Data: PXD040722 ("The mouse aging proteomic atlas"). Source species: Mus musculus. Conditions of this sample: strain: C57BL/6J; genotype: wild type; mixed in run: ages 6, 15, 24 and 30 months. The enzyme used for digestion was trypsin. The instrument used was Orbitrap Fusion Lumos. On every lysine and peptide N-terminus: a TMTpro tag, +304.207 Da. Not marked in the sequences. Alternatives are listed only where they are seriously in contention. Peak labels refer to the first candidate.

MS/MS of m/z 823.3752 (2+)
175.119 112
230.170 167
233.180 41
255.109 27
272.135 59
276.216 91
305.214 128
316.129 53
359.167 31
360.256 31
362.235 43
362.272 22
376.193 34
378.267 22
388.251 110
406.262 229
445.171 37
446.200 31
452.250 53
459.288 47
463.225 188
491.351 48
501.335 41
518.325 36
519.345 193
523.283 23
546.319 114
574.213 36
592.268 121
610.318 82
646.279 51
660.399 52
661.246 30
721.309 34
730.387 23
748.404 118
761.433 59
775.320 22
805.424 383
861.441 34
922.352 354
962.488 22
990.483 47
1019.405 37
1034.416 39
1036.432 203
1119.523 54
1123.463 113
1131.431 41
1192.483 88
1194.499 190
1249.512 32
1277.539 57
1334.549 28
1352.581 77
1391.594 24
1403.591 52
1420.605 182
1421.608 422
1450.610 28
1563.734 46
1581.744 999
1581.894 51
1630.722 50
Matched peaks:
| m/z | ion |
|---|---|
| 175.12 | y1 +R |
| 376.19 | y3 +SN |
| 463.23 | y4 +S |
| 592.27 | y5 +E |
| 721.31 | y6 +E |
| 1036.43 | y8 +PW[Dioxidation] |
| 1123.46 | y9 +S |
| 1194.50 | y10 +A |
| 452.25 | b1 +M[Oxidation] |
| 523.28 | b2 +A |
| 610.32 | b3 +S |
| 272.14 | y2-NH3 |
| 359.17 | y3-NH3 |
| 446.20 | y4-NH3 |
| 922.35 | y7-NH3 |
| 1019.41 | y8-NH3 |
| 459.29 | b2-CH4SO |
| 546.32 | b3-CH4SO |
| 861.44 | b5-CH4SO |
| 990.48 | b6-CH4SO |
| 1119.52 | b7-CH4SO |
| 445.17 | int(PW[Dioxidation]E) |
| 574.21 | int(PW[Dioxidation]EE) |
| 661.25 | int(PW[Dioxidation]EES) |
| 305.21 | cleaved tag |
Match: M[Oxidation]ASPW[Dioxidation]EESSNR (0.90)
Modifications: oxidation on M1 and dioxidation on W5; Formula: C61[13C]7H105N17[15N]2O26S; Theoretical neutral mass: 1644.7374 Da; Precursor error: -1.0 ppm; Explained intensity: 35%; Bonds covered: 8 of 10; Precursor neutral mass: 1644.736 Da